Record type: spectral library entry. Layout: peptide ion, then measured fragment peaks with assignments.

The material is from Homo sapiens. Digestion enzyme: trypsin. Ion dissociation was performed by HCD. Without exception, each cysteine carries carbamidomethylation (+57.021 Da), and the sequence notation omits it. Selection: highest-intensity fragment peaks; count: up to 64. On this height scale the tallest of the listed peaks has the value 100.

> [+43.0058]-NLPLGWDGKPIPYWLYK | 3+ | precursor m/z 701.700
{120.081, 70.1}
{129.103, 64.7} (y1-H2O)
{130.065, 15.6}
{130.087, 23.2} (y1-NH3)
{133.086, 12.4}
{136.076, 46.3} (Y immonium)
{143.118, 16.7}
{147.113, 34.4} (y1)
{157.134, 13.5}
{158.056, 100.0} (b1)
{159.092, 30.4} (W immonium)
{169.134, 12.7}
{171.113, 13.4}
{175.119, 37.5}
{183.114, 14.6}
{183.150, 62.8}
{185.166, 16.0}
{186.124, 17.0}
{197.129, 23.2}
{199.181, 21.6}
{200.140, 21.8}
{201.124, 17.2}
{211.145, 31.4}
{215.139, 13.3}
{217.134, 16.9}
{226.119, 15.8}
{227.176, 13.5}
{228.135, 12.4}
{233.166, 15.5}
{242.150, 14.2}
{244.166, 12.1}
{245.130, 11.2}
{261.124, 11.4}
{268.166, 30.3} (internal PLG)
{271.141, 29.0} (b2)
{310.177, 25.7} (y2)
{323.172, 12.1}
{373.212, 13.3}
{423.261, 11.3} (y3)
{426.251, 12.1}
{447.199, 14.9}
{547.818, 19.5}
{560.286, 18.4} (internal IPYW)
{569.271, 24.4} (internal PLGWD)
{609.343, 14.8} (y4)
{657.335, 13.1}
{723.354, 14.3} (internal PYWLY)
{744.369, 11.9}
{751.446, 14.1}
{754.392, 36.2}
{772.408, 11.0} (y5)
{811.925, 20.3} (y13++)
{850.513, 17.5}
{868.459, 14.8} (y14++)
{869.460, 78.4} (y6)
{878.448, 11.6}
{916.995, 41.2} (y15++)
{964.522, 11.4} (y16-H2O++)
{965.523, 12.9} (y7-NH3)
{992.512, 13.5}
{997.580, 11.0}
{1079.593, 54.3} (y8)
{1094.625, 12.8}
{1264.702, 11.7} (y10)
ID confidence: 90%